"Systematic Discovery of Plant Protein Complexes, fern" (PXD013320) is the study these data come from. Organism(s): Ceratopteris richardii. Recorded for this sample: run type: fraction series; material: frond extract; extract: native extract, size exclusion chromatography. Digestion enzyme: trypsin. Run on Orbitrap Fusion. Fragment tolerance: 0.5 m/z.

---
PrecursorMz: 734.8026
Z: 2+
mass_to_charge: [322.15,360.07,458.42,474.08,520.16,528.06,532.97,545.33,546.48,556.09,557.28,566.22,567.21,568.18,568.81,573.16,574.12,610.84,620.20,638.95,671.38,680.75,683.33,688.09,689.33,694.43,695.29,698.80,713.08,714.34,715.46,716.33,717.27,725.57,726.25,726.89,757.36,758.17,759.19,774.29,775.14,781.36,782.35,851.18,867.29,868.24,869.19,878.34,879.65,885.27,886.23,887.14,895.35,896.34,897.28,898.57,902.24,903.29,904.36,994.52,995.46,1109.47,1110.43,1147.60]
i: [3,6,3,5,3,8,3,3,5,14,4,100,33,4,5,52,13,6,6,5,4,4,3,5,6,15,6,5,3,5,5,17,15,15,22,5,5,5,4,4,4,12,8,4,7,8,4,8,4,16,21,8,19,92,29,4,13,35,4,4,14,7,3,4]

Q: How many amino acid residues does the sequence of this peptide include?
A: Number of residues: 12.

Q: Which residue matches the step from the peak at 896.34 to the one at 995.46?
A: The distance between the peaks is 99.12, which fits the residue mass of valine (V), 99.07.

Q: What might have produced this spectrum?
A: {"DDENVNSEPFM[Oxidation]R": "99%"}

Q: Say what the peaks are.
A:
| m/z | ion |
|---|---|
| 322.15 | y2 |
| 566.22 | y4 |
| 695.29 | y5 |
| 896.34 | y7 |
| 995.46 | y8 |
| 1109.47 | y9 |
| 360.07 | b3 |
| 474.08 | b4 |
| 573.16 | b5 |
| 774.29 | b7 |
| 903.29 | b8 |
| 878.34 | y7-H2O |
| 556.09 | b5-NH3 |
| 885.27 | b8-H2O |
| 886.23 | b8-NH3 |
| 725.57 | prec-H2O^2 |
| 557.28 | b5-NH3+i |
| 567.21 | y4+i |
| 574.12 | b5+i |
| 887.14 | b8-NH3+i |
| 897.28 | y7+i |
| 904.36 | b8+i |
| 1110.43 | y9+i |

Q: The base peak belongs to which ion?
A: At m/z 566.22 the ion is y4, which denotes the last 4 residues (PFMR), charge 1+.

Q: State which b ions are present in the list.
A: b3, b4, b5, b7 and b8.

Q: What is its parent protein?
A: Ribulose bisphosphate carboxylase large chain (KP509_29G033400, A0A8T2R893), residues 147 to 158.

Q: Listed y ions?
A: y2, y4, y5, y7, y8 and y9.